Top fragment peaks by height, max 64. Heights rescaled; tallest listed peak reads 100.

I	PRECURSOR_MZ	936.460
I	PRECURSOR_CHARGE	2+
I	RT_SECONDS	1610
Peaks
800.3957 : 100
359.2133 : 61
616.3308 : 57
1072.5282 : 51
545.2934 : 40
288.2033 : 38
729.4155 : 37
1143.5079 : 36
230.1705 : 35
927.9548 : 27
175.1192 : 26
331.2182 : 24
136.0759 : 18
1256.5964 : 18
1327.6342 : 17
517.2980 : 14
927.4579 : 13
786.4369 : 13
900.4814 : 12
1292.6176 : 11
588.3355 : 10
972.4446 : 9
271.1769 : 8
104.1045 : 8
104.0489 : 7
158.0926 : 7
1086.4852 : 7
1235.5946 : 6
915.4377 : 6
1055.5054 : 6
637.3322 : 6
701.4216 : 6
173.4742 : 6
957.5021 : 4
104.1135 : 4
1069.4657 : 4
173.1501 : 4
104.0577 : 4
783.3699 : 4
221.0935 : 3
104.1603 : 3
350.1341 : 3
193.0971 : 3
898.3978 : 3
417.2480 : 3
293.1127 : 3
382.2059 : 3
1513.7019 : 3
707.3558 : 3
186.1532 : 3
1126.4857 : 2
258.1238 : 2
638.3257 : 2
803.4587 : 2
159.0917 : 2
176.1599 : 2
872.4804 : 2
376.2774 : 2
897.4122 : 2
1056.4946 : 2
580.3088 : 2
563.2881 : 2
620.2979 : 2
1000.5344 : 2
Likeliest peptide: [TMT6plex]-EWALGNGDYGYELR
ID confidence: 0.99
Mods: a TMT 6/10/11-plex tag on the N-terminus | Intensity explained: 92% | Bonds covered: 13 of 13 | From protein: Pherophorin domain-containing protein (CHLRE_10g451752v5, A0A2K3DB82) | Taxon: Chlamydomonas reinhardtii | Measured neutral mass: 1870.905 Da | Stretches of unproven order: none
Identified fragments: 175.1192 (y(1)), 288.2033 (y(2)), 417.2480 (y(3)), 580.3088 (y(4)), 637.3322 (y(5)), 800.3957 (y(6)), 972.4446 (y(8)), 1086.4852 (y(9)), 1143.5079 (y(10)), 1256.5964 (y(11)), 1327.6342 (y(12)), 1513.7019 (y(13)), 359.2133 (b(1)), 545.2934 (b(2)), 616.3308 (b(3)), 729.4155 (b(4)), 786.4369 (b(5)), 900.4814 (b(6)), 957.5021 (b(7)), 1072.5282 (b(8)), 1235.5946 (b(9)), 1292.6176 (b(10)), 158.0926 (y(1)-NH3), 271.1769 (y(2)-NH3), 563.2881 (y(4)-NH3), 783.3699 (y(6)-NH3), 897.4122 (y(7)-H2O), 898.3978 (y(7)-NH3), 1069.4657 (y(9)-NH3), 1126.4857 (y(10)-NH3), 1055.5054 (b(8)-NH3), 331.2182 (a(1)), 517.2980 (a(2)), 588.3355 (a(3)), 701.4216 (a(4)), 872.4804 (a(6)), 927.4579 (parent-H2O 2+), 927.9548 (parent-NH3 2+), 193.0971 (YG-CO internal), 221.0935 (YG internal), 258.1238 (WA internal), 293.1127 (YE internal), 350.1341 (GYE internal), 136.0759 (imm(Y)), 159.0917 (imm(W)), 230.1705 (cleaved tag)

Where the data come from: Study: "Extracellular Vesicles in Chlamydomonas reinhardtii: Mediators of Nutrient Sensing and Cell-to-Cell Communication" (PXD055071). Organism: Chlamydomonas reinhardtii. Experimental condition: material: extracellular vesicles from culture medium. The protein sample was treated with trypsin for digestion. Acquired on Orbitrap Fusion with HCD.